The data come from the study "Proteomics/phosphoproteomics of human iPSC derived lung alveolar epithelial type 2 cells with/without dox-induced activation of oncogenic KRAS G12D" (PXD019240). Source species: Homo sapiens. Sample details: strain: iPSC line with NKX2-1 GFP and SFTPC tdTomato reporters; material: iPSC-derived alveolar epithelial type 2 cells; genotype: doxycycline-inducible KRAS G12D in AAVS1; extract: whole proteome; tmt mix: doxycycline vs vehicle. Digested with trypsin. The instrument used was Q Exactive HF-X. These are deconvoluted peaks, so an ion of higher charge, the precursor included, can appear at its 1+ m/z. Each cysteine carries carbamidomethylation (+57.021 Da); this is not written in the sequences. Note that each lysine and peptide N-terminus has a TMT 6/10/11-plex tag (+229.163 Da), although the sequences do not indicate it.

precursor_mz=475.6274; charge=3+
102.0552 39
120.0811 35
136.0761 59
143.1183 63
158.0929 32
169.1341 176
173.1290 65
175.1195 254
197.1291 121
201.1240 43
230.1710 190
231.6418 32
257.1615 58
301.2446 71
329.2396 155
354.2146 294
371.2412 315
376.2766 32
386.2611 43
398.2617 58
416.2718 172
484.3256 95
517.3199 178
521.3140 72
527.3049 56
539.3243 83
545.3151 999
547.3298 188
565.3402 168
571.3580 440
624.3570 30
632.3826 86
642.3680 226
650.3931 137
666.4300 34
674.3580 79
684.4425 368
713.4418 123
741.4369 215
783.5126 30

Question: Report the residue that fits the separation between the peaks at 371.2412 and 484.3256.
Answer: Spacing 113.0844 -> leucine or isoleucine (L/I), residue mass 113.0841.

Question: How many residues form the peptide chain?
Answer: Residues: 11.

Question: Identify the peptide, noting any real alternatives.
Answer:
#1 VSEPVLSLPVR - almost certain, 99%

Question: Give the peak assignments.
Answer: 102.0552 -> Imm-E, 158.0929 -> y1-NH3, 169.1341 -> internal PV-CO, 173.1290 -> internal LS-CO, 175.1195 -> y1, 197.1291 -> internal PV, 201.1240 -> internal LS, 230.1710 -> tag ion, 257.1615 -> y2-NH3, 301.2446 -> a1, 329.2396 -> b1, 354.2146 -> y3-NH3, 371.2412 -> y3, 398.2617 -> b2-H2O, 416.2718 -> b2, 484.3256 -> y4, 517.3199 -> a3, 527.3049 -> b3-H2O, 545.3151 -> b3, 571.3580 -> y5, 624.3570 -> b4-H2O, 642.3680 -> b4, 666.4300 -> y6-H2O, 684.4425 -> y6, 713.4418 -> a5, 741.4369 -> b5, 783.5126 -> y7